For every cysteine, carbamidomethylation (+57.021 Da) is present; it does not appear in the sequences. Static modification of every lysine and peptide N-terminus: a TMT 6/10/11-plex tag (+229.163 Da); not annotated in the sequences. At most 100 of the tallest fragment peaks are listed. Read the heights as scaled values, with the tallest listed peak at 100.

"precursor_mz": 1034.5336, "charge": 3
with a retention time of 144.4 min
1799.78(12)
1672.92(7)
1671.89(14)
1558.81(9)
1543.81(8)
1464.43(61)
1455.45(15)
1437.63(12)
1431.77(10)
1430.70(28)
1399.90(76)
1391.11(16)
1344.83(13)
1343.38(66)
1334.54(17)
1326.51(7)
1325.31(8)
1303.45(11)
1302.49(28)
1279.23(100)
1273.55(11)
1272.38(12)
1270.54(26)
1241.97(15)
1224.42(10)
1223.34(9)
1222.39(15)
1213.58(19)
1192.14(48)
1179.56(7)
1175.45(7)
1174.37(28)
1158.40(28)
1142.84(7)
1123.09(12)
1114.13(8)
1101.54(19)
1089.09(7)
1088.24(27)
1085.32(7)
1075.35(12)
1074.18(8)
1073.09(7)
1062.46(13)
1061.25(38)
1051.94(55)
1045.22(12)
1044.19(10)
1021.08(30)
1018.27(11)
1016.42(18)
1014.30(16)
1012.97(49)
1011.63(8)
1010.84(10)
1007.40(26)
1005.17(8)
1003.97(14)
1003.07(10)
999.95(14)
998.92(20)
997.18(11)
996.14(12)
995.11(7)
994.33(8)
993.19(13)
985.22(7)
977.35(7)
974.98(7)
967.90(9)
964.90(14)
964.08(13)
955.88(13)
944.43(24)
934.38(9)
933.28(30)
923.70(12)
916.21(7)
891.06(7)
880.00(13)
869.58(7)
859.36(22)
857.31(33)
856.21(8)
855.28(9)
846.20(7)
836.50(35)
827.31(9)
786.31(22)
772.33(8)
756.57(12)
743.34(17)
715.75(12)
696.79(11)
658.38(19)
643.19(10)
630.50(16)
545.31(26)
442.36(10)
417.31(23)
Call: SAGGQLNSSGPSASQLQQLQM(ox)QLQLER
Posterior probability: 99%
Other possibilities: none in contention
Mods: oxidation on M21; Calculated mass: 3100.5774 Da; Share of listed intensity explained: 55%; Cleavages seen: 16 of 26; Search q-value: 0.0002; Protein's organism: Homo sapiens; Order not shown by the fragments: S1-L6, S9-G10, P11-S12, S14-Q15, L16-Q17, Q24-L25
Peak identities: 545.31 = y_4+ | 658.38 = y_5+ +L | 786.31 = y_6+ +Q | 933.28 = y_7+ +M(ox) | 1061.25 = y_8+ +Q | 1174.37 = y_9+ +L | 1302.49 = y_10+ +Q | 1543.81 = y_12+ +LQ | 772.33 = y_12++ | 880.00 = y_14++ +SQ | 1007.40 = y_17++ +PSA | 1123.09 = y_20++ +SSG | 743.34 = b_6+ | 857.31 = b_7+ +N | 944.43 = b_8+ +S | 1088.24 = b_10+ +SG | 1272.38 = b_12+ +PS | 1558.81 = b_15+ +ASQ | 1799.78 = b_17+ +LQ | 1021.08 = b_19++ +QL | 1085.32 = b_20++ +Q | 1158.40 = b_21++ +M(ox) | 1222.39 = b_22++ +Q | 1279.23 = b_23++ +L | 1399.90 = b_25++ +QL | 1464.43 = b_26++ +E | 1014.30 = b_9-NH3+ | 1213.58 = b_22-H2O++ | 417.31 = y_3+ or a_3+ | 715.75 = b_14++ or y_11++ | 827.31 = b_16-H2O++ or y_13-H2O++ | 836.50 = y_13++ or b_16++ | 1343.38 = b_13+ or b_24++ | 1430.70 = y_11+ or b_14+ | 1671.89 = y_13+ or b_16+ | 934.38 = y_7+ M+1 | 1089.09 = b_10+ M+1 | 1175.45 = y_9+ M+1 | 1273.55 = b_12+ M+1 | 1303.45 = y_10+ M+1

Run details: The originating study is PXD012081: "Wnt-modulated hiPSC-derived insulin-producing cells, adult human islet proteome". Organism of origin: Homo sapiens. Sample details: run type: fraction series; material: hiPSC-derived pancreatic endocrine cells and adult pancreatic islets (mixed in TMT pool); extract: basic pH reversed-phase peptide fraction. The enzyme used for digestion was trypsin. Run on Orbitrap Fusion, fragmented with CID. MS2 resolution: low (0.5 m/z tolerance).